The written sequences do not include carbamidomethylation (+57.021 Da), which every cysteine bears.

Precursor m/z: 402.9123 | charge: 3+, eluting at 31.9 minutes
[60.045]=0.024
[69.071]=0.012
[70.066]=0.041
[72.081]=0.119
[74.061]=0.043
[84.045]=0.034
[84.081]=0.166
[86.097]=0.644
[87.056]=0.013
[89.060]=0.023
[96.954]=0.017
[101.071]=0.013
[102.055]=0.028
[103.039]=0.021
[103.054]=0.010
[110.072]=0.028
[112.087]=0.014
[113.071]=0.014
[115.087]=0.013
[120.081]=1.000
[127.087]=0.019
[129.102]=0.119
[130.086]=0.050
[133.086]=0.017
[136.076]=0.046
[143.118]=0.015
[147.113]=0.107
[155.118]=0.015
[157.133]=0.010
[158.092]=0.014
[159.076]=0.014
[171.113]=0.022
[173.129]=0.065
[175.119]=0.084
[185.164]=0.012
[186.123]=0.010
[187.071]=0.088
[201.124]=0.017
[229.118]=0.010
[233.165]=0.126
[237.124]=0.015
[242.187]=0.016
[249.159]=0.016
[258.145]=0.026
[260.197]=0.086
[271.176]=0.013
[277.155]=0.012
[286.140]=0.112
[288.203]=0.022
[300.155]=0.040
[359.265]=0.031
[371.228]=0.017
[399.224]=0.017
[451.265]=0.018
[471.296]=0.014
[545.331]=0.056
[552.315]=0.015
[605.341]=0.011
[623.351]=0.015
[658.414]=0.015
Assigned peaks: 175.119 [y1 +R], 288.203 [y2 +L], 451.265 [y3 +Y], 552.315 [y4 +T], 623.351 [y5 +A], 186.123 [b2 +KG], 471.296 [b5 +TIA], 158.092 [y1-NH3], 271.176 [y2-NH3], 605.341 [y5-H2O], 74.061 [immonium T], 84.081 [immonium K-NH3], 86.097 [immonium L/I], 112.087 [immonium R-NH3], 136.076 [immonium Y]
Putative peptide: KGTIALATYLR
Confidence in the match: 0.99
Close rivals: none
Modifications: none
Formula: C55H95N15O15
Mass error: +1.5 ppm
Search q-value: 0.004
Order not fixed by the main ion series: K1-G2, T3-A5

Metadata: Peptides were produced with trypsin as the protease. The fragments were produced by HCD.